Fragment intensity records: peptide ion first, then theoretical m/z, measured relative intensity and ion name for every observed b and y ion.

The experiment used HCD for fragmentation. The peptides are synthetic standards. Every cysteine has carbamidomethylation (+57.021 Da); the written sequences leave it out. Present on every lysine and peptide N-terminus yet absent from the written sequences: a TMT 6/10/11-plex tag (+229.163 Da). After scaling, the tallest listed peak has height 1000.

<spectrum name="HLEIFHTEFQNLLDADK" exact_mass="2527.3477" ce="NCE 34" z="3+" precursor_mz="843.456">
<mz>376.276 491.303 503.787 554.311 562.340 609.356 618.832 677.367 692.367 722.440 756.396 790.451 813.417 869.508 869.959 903.535 1006.567 1017.578 1421.747</mz>
<intensity>930 250 430 450 800 340 620 820 500 550 590 800 1000 920 450 280 180 380 190</intensity>
<ann>"y1" "y2" "b6^2+" "b7^2+" "y3" "b3" "b8^2+" "y4" "b9^2+" "b4" "b10^2+" "y5" "b11^2+" "b5" "b12^2+" "y6" "b6" "y7" "y10"</ann>
</spectrum>

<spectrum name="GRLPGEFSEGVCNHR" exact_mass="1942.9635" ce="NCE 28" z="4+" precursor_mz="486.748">
<mz>175.119 222.150 293.629 312.178 343.164 355.729 371.674 420.250 426.221 493.785 537.301 586.251 601.822 630.333 679.867 685.320 742.341 871.384 1259.658</mz>
<intensity>290 20 120 90 30 10 50 210 190 160 320 590 360 1000 130 50 100 20 20</intensity>
<ann>"y1" "b2^2+" "y4^2+" "y2" "y5^2+" "b5^2+" "y6^2+" "b6^2+" "y3" "b7^2+" "b8^2+" "y4" "b9^2+" "b10^2+" "b11^2+" "y5" "y6" "y7" "b10"</ann>
</spectrum>

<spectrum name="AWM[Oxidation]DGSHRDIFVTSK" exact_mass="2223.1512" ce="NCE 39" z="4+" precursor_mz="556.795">
<mz>232.158 282.681 301.207 376.276 396.192 434.535 463.308 472.229 487.287 521.252 564.355 593.785 634.322 651.298 663.424 707.840 709.901 738.412 781.375 795.925 810.492 830.909</mz>
<intensity>30 30 110 480 10 410 900 100 130 30 1000 30 20 590 160 280 20 20 240 10 20 20</intensity>
<ann>"y2^2+" "y3^2+" "b1" "y1" "b8^3+" "b9^3+" "y2" "b10^3+" "b2" "b11^3+" "y3" "b8^2+" "b3" "b9^2+" "y4" "b10^2+" "y10^2+" "y11^2+" "b11^2+" "y12^2+" "y5" "b12^2+"</ann>
</spectrum>

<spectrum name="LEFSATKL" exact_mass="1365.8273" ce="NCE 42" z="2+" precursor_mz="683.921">
<mz>343.254 472.297 489.360 590.407 618.374 619.365 661.445 706.397 748.477 777.434 878.482 895.545 1024.588</mz>
<intensity>690 1000 350 320 100 420 240 460 320 310 170 330 240</intensity>
<ann>"b1" "b2" "y2" "y3" "b7^2+" "b3" "y4" "b4" "y5" "b5" "b6" "y6" "y7"</ann>
</spectrum>

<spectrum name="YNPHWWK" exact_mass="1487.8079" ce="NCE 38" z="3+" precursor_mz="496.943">
<mz>371.198 376.276 393.234 443.250 464.237 491.777 507.276 562.355 604.329 741.388 748.434 885.493</mz>
<intensity>130 420 140 30 30 10 1000 560 130 130 250 10</intensity>
<ann>"b4^2+" "y1" "b1" "y4^2+" "b5^2+" "y5^2+" "b2" "y2" "b3" "b4" "y3" "y4"</ann>
</spectrum>